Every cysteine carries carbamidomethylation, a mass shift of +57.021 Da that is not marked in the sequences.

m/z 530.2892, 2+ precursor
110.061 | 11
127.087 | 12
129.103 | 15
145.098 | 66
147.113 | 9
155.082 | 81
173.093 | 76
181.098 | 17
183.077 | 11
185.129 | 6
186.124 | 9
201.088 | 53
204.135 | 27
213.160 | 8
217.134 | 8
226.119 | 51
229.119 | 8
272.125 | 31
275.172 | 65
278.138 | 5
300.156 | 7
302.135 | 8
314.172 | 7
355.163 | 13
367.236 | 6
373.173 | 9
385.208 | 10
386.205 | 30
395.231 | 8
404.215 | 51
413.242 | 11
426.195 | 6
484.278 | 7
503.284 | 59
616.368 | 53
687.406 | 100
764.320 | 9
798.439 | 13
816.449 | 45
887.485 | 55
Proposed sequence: ATAEALVEAGK, confident, 99%
Calculated monoisotopic mass: 1058.5608 Da | Bonds covered: 9 of 10 | From protein: ADP-ribosylhydrolase ARH1 (ADPRH, P54922) | Position in protein: 62-72
Interpreted peaks: 129.103: y1-H2O+, 145.098: a2+, 147.113: y1+, 155.082: b2-H2O+, 173.093: b2+, 183.077: int. AE-H2O, 185.129: int. AL, 186.124: y2-H2O+, 201.088: int. AE, 204.135: y2+, 213.160: int. LV, 226.119: b3-H2O+, 229.119: int. VE, 272.125: int. AEA, 275.172: y3+, 300.156: int. VEA, 302.135: int. TAE, 314.172: int. EAL, 355.163: b4-H2O+, 373.173: b4+, 385.208: int. AEAL, 386.205: y4-H2O+, 404.215: y4+, 413.242: int. EALV, 426.195: b5-H2O+, 503.284: y5+, 616.368: y6+, 687.406: y7+, 798.439: y8-H2O+, 816.449: y8+, 887.485: y9+

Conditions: The sample is from Homo sapiens. Acquired with HCD fragmentation.